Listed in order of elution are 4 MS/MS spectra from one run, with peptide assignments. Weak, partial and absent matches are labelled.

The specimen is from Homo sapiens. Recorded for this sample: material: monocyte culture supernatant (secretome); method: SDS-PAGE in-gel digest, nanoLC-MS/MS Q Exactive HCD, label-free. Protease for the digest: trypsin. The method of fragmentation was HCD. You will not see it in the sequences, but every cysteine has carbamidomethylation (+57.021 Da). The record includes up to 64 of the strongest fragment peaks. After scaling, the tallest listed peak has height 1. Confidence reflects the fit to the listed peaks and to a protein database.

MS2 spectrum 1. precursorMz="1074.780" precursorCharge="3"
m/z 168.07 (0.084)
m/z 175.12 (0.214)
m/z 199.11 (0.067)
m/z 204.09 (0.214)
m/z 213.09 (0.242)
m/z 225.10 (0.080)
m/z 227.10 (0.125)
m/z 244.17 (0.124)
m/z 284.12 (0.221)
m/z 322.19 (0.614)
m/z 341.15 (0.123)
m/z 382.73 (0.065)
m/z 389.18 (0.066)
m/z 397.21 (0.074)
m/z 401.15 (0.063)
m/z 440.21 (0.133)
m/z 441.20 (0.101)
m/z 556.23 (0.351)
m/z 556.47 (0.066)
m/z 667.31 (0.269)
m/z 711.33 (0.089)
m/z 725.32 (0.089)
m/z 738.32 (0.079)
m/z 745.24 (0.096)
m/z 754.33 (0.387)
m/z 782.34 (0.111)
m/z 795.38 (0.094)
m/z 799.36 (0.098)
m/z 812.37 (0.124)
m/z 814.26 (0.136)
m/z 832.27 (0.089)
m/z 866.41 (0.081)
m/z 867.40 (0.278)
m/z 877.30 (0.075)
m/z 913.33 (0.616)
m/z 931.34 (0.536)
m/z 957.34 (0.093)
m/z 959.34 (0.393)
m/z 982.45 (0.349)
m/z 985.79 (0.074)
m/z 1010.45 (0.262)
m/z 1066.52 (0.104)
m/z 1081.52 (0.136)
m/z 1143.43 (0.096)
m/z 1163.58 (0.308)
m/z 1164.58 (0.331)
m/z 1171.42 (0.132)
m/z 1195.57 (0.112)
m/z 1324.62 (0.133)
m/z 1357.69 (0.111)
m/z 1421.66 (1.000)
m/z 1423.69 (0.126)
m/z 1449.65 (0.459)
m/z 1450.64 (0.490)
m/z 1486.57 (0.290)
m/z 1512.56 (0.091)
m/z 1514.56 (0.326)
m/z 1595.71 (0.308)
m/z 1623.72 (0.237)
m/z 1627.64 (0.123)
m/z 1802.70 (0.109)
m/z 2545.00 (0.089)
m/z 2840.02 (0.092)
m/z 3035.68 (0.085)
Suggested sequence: (ac)-DDFDHDSVPDIDDICPENVDISETDFR
Match probability: 90%
Ions assigned: y1 = 175.12; y2 = 322.19; internal PEN = 341.15; internal PENV = 440.21; internal PDID = 441.20; internal PDIDD = 556.23; y5 = 667.31; y12^2 = 711.33; y6 = 754.33; y13-H2O^2 = 782.34; y7 = 867.40; y8 = 982.45; y17-H2O^2 = 1010.45; y9 = 1081.52; y10 = 1195.57; y11 = 1324.62; y12 = 1421.66

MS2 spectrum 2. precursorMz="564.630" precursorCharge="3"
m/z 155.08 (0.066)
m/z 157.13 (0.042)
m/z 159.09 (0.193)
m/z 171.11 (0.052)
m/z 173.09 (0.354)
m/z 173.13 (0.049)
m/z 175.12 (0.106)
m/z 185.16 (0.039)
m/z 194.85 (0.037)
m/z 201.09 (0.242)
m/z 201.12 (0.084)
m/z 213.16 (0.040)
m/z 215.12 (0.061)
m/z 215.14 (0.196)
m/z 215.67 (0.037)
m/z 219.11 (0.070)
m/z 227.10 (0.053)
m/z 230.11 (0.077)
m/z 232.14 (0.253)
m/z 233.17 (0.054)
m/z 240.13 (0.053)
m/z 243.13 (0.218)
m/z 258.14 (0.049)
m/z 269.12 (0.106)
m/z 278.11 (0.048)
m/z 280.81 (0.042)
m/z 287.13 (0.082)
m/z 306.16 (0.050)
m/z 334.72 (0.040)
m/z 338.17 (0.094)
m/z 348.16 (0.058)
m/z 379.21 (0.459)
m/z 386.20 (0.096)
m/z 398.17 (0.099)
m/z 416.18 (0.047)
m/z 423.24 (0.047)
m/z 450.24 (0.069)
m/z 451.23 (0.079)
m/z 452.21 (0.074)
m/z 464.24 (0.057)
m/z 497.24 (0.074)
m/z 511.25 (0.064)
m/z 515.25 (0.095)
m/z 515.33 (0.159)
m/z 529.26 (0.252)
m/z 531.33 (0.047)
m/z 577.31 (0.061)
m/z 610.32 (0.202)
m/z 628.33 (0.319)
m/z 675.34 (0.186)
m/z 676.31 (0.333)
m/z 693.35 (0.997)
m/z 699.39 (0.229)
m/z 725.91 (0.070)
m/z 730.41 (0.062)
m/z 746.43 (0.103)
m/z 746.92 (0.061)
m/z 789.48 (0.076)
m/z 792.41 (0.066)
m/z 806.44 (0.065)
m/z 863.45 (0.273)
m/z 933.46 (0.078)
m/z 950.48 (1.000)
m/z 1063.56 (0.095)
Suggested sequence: IEGTQVLSGIQWFGR selected as M+1
Match probability: 90%
Ions assigned: immonium W = 159.09; internal GI = 171.11; internal LS-CO = 173.13; y1 = 175.12; internal VL-CO = 185.16; internal LS = 201.12; internal VL = 213.16; y2-NH3 = 215.12; a2 = 215.14; internal TQ = 230.11; y2 = 232.14; internal LSG-H2O = 240.13; b2 = 243.13; internal LSG = 258.14; internal GTQ-H2O = 269.12; internal GTQ = 287.13; y3 = 379.21; internal GTQV = 386.20; internal EGTQ = 416.18; b5-H2O = 511.25; b5 = 529.26; b6-H2O = 610.32; b6 = 628.33; y5-NH3 = 676.31; y5 = 693.35; y6 = 806.44; y7 = 863.45; y8-NH3 = 933.46; y8 = 950.48; y9 = 1063.56

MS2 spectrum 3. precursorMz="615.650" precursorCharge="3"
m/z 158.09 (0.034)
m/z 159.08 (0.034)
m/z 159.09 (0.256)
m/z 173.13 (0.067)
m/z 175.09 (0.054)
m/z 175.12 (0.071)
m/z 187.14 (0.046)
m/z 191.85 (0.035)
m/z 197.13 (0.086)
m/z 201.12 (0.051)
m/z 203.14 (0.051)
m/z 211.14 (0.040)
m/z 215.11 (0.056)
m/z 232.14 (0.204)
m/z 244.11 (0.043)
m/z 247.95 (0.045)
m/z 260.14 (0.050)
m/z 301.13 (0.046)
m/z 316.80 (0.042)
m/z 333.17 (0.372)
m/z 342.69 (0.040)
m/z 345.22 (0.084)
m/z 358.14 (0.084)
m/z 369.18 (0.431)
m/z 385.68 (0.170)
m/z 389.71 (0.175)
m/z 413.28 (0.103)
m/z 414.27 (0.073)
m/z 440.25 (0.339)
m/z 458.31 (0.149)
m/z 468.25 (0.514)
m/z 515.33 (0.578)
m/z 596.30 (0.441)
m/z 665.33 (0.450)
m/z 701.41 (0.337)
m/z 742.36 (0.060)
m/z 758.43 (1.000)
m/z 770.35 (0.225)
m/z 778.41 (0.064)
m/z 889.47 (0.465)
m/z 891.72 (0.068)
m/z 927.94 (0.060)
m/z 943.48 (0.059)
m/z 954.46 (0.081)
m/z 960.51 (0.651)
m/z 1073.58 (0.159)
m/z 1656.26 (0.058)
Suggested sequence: (carb)-LGNGVQCLAMGWGLLGR
Match probability: 99%
Ions assigned: y1-NH3 = 158.09; immonium W = 159.09; y1 = 175.12; y2-NH3 = 215.11; y2 = 232.14; internal GW = 244.11; internal GWG = 301.13; y6-NH3^2 = 342.69; y3 = 345.22; y4 = 458.31; y5 = 515.33; y6 = 701.41; y7 = 758.43; y8 = 889.47; y9-NH3 = 943.48; y9 = 960.51

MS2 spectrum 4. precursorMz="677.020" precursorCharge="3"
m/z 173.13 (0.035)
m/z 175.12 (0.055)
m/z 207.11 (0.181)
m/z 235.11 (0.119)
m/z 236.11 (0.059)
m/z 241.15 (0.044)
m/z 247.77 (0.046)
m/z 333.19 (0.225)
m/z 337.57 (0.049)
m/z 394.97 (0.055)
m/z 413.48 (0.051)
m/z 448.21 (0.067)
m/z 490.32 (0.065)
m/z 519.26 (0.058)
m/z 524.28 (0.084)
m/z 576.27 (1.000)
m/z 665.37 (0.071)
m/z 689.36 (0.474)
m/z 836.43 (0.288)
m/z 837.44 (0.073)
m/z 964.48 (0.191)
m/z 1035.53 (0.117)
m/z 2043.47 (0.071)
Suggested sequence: AYIGFIQ(deam)SLAQFLGADASR
Match probability: 65%
Runners-up: AYIGFIQSLAQFLGADASR selected as M+1 [35%]
A deamidated peptide is hard to tell from a heavier isotope of the unmodified one.
Ions assigned, taking the likeliest candidate: y1 = 175.12; a2 = 207.11; b2 = 235.11; y3 = 333.19; y4 = 448.21; y6 = 576.27; b6 = 665.37; y7 = 689.36; y8 = 836.43; y9 = 964.48; y10 = 1035.53